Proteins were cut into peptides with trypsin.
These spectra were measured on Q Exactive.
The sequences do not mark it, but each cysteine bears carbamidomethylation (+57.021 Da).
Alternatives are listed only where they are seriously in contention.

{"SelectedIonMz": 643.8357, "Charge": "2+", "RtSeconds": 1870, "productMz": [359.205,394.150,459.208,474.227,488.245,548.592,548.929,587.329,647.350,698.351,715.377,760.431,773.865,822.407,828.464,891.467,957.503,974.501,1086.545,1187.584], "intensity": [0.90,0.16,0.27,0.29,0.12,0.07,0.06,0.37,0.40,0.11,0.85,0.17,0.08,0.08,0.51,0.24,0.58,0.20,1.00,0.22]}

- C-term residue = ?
  R = arginine.

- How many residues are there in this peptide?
  11 residues in total.

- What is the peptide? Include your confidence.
  1. VTEEIQLDPSR [secure, 99%]

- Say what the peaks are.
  [(359.21, "y3"), (474.23, "y4"), (715.38, "y6"), (828.46, "y7"), (957.50, "y8"), (1086.55, "y9"), (1187.58, "y10"), (459.21, "b4"), (698.35, "y6-NH3")]

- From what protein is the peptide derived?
  Isoamylase 1, chloroplastic (ISA1, O04196), residues 113 to 123 (other genes whose proteins hold it: 3).

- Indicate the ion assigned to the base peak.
  The signal at m/z 1086.545 is annotated y9: the last 9 residues (EEIQLDPSR), charge 1+.

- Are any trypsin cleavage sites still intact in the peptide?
  There are none.